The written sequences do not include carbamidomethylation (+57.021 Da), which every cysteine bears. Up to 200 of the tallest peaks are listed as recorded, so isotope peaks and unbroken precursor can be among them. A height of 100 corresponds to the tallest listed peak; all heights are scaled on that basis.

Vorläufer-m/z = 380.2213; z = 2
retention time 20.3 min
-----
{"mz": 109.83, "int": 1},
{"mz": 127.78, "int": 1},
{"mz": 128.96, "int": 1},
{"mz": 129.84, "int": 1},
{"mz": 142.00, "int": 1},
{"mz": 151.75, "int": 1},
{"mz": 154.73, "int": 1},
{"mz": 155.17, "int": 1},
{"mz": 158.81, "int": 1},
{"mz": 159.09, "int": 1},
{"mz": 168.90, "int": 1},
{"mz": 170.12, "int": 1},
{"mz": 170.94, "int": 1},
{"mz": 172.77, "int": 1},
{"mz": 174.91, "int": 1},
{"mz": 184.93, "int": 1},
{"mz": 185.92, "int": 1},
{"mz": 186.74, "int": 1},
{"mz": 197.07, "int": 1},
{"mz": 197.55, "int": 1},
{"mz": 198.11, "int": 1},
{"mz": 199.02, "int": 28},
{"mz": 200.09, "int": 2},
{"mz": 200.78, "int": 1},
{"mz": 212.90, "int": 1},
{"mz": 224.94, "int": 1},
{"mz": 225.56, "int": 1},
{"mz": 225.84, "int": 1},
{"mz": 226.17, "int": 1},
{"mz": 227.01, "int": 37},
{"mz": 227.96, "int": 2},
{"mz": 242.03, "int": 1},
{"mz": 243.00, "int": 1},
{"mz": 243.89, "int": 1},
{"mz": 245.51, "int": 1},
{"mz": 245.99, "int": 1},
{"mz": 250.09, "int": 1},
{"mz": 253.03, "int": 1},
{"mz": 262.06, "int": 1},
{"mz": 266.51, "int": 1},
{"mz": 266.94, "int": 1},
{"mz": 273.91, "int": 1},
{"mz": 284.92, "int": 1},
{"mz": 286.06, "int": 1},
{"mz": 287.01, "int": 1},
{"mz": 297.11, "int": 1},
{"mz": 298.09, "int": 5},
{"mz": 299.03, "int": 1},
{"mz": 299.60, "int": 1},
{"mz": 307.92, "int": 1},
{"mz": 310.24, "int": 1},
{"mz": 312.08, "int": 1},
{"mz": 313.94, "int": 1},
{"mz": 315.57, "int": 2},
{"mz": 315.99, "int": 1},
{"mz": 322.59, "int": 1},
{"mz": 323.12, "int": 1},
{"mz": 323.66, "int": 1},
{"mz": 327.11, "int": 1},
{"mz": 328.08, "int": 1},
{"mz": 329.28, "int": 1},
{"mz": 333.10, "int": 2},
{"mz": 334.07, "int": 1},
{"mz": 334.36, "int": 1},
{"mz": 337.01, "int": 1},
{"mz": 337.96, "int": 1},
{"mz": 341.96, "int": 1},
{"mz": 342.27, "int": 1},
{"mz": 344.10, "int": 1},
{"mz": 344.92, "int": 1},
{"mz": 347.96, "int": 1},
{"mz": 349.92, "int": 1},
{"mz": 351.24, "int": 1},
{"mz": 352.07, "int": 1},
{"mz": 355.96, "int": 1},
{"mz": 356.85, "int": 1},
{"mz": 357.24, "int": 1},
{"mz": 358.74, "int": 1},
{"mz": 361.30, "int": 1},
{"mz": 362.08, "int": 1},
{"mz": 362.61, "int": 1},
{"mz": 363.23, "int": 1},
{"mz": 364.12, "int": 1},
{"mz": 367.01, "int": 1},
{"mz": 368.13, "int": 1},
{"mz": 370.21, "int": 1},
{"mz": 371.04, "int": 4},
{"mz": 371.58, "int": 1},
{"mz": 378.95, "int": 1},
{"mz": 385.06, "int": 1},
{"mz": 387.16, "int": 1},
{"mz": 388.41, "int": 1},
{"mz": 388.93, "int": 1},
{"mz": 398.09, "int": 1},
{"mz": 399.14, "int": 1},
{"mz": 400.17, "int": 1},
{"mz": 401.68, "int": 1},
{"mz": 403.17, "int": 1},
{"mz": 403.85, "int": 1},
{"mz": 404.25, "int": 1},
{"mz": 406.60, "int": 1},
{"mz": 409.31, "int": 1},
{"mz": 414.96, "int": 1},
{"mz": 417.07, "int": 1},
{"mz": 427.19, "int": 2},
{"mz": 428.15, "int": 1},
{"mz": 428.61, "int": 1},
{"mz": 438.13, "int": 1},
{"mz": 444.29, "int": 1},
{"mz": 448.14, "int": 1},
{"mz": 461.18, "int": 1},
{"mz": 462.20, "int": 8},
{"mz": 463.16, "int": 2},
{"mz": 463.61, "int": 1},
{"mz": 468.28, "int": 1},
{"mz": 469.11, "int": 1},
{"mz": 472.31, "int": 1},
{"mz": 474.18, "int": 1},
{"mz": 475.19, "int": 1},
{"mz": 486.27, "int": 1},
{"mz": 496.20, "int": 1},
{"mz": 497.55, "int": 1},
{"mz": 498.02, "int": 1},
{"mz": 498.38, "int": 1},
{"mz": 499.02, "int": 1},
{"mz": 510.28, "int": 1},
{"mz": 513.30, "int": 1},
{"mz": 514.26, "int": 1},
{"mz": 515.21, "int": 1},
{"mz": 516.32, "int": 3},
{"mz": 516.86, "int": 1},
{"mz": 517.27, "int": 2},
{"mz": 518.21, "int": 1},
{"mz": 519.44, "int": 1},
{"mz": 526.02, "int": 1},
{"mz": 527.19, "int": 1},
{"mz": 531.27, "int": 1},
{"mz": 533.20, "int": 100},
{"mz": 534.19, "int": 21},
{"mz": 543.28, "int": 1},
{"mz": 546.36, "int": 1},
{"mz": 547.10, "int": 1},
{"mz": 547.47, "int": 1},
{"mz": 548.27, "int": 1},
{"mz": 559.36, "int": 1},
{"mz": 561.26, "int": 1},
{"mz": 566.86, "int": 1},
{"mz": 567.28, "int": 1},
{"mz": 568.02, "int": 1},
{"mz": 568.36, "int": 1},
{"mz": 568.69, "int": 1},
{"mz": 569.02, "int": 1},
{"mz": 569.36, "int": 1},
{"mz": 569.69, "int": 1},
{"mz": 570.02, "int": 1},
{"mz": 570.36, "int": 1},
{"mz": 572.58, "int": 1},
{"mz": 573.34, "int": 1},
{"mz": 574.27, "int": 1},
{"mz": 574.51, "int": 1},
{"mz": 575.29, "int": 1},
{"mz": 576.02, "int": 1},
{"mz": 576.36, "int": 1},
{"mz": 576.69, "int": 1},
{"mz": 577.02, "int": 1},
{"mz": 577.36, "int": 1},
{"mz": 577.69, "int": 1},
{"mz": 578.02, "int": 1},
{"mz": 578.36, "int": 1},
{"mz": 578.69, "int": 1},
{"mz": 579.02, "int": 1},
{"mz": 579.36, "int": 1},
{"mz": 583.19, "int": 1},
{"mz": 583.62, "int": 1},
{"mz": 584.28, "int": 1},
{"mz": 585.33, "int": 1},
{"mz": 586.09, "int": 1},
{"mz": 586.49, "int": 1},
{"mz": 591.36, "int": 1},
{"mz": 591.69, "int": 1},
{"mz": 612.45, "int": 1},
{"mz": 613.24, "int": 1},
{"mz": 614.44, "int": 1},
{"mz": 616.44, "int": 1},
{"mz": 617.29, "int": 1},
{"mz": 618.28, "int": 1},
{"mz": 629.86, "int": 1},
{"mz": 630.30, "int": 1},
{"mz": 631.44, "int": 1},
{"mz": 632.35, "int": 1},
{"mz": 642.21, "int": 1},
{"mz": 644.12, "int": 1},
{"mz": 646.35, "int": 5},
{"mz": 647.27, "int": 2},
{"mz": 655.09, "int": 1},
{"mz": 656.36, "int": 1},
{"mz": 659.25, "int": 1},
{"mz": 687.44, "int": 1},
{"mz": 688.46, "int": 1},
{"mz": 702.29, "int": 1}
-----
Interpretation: ILAESAR - moderate or IIAESAR - very weak
The I/L forms fit the peaks equally well.
Neutral mass: 758.428 Da
Ions assigned (first sequence): y5 533.20 | b2 227.01 | a2 199.02 | y5 M+1 534.19 | y4 462.20 | y6 646.35 | b3 298.09 | precursor-H2O++ 371.04 | y5-NH3 516.32 | y3 333.10 | y6 M+1 647.27 | y4 M+1 463.16

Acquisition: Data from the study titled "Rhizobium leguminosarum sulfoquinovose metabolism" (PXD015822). The sample was prepared from Rhizobium cf. leguminosarum. Experimental condition: material: whole cell lysate; treatment: sulfoquinovose. The protein sample was treated with trypsin for digestion. For these measurements the instrument was LTQ Orbitrap Elite and fragmentation was done by CID. Expect fragment mass errors of up to 0.5 m/z.